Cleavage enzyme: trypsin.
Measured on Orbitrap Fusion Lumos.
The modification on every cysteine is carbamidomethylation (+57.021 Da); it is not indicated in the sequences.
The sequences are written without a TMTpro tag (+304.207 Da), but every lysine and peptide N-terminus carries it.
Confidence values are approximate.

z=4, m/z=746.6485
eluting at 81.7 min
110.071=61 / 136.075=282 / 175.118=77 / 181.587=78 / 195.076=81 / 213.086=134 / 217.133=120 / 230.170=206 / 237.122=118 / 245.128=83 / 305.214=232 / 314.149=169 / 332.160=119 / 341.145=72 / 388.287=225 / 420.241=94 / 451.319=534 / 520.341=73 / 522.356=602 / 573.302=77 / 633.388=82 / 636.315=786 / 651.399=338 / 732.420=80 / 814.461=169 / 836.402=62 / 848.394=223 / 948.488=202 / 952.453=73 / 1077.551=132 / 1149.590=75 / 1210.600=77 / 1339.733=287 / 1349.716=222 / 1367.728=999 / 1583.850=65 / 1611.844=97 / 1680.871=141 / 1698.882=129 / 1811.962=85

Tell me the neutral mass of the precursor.
2982.565 Da, which is the difference m/z − 1.00728 multiplied by 4.

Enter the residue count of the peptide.
Residue count: 18.

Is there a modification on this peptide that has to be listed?
No, none to report.

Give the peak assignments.
imm Y = 136.075, int. DP = 213.086, int. PF-CO = 217.133, int. PF = 245.128, cleaved tag = 305.214, int. PFS-H2O = 314.149, int. PFS = 332.160, b1 = 420.241, y1 = 451.319, int. SK = 520.341, y2 = 522.356, int. PFSLQ = 573.302, y3-H2O = 633.388, b3 = 636.315, y3 = 651.399, int. PDSK = 732.420, y4 = 814.461, b5 = 848.394, a7 = 1339.733, b7-H2O = 1349.716, b7 = 1367.728, a9 = 1583.850, b9 = 1611.844, b10-H2O = 1680.871, b10 = 1698.882, b11 = 1811.962

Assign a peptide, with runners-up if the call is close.
DTDPDSKPFSLQETYEAK
ID confidence: 99%